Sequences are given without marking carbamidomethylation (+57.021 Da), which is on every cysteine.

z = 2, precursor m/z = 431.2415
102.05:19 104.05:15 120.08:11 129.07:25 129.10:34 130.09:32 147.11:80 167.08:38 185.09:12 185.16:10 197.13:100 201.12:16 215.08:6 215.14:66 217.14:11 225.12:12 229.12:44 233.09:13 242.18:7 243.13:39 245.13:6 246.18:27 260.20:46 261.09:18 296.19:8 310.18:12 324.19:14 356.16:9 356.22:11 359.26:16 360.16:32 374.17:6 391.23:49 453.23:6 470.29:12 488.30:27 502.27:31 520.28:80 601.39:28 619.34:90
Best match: EIVEMLK (very high)
Formula: C38H68N8O12S
Calculated monoisotopic mass: 860.4677 Da
Precursor error: +0.8 ppm
Share of listed intensity explained: 70%
Order not fixed by the main ion series: E1-I2
Peak identities:
102.05  a1+
104.05  immonium M
129.10  y1-H2O+
130.09  y1-NH3+
147.11  y1+
201.12  VE-CO internal
215.14  a2+
217.14  ML-CO internal
225.12  b2-H2O+
229.12  VE internal
233.09  EM-CO internal
242.18  y2-H2O+
243.13  b2+
245.13  ML internal
260.20  y2+
261.09  EM internal
310.18  y5++
324.19  b3-H2O+
356.16  EML-H2O internal
360.16  VEM internal
374.17  EML internal
391.23  y3+
453.23  b4-H2O+
502.27  y4-H2O+
520.28  y4+
619.34  y5+

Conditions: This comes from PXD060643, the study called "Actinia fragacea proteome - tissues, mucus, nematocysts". The sample was prepared from Actinia fragacea. The digest was prepared with trypsin. Mass spectrometer used: Q Exactive HF.